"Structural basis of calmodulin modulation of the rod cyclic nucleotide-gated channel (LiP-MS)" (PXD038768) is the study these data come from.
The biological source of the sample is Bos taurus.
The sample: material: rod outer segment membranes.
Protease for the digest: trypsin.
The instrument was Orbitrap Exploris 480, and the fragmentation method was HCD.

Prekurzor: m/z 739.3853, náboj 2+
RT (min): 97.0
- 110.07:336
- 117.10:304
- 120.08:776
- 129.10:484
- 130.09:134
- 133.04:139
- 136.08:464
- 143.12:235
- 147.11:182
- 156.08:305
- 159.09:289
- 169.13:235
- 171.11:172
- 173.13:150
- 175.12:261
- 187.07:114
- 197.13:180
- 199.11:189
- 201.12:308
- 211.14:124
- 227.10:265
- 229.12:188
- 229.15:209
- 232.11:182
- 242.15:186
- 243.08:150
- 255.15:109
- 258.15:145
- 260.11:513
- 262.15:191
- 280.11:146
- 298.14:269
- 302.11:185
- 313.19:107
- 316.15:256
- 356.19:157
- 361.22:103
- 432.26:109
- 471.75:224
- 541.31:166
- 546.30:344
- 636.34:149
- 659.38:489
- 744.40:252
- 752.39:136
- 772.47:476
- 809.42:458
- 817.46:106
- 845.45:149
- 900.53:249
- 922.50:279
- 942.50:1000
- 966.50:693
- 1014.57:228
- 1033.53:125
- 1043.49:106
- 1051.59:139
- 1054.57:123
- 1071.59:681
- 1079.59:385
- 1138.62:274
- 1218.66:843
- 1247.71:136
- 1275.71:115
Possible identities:
1) VC(cam)FGNQLLNAVSR (confidence 0.99)
Formula: C63H104N20O19S; Monoisotopic mass: 1476.7507 Da; Precursor mass error: +3.6 ppm; Matched intensity: 35%; Backbone bonds with an ion: 11 of 12; Protein match: Monoglyceride lipase (MGLL, A0ABI0P1Y8); Residues: 243-255; Taxon: Bos taurus; Measured neutral mass: 1476.756 Da; Order not shown by the fragments: V1-C2
Fragment annotation: 1218.66 [y11+] | 120.08 [F immonium] | 1071.59 [y10+] | 260.11 [b2+] | 659.38 [y6+] | 772.47 [y7+] | 546.30 [y5+] | 175.12 [y1+] | 900.53 [y8+] | 1014.57 [y9+] | 262.15 [y2+] | 232.11 [a2+] | 356.19 [internal-NQL] | 258.15 [internal-AVS] | 133.04 [C(cam) immonium] | 1054.57 [y10-NH3+] | 432.26 [y4+] | 361.22 [y3+]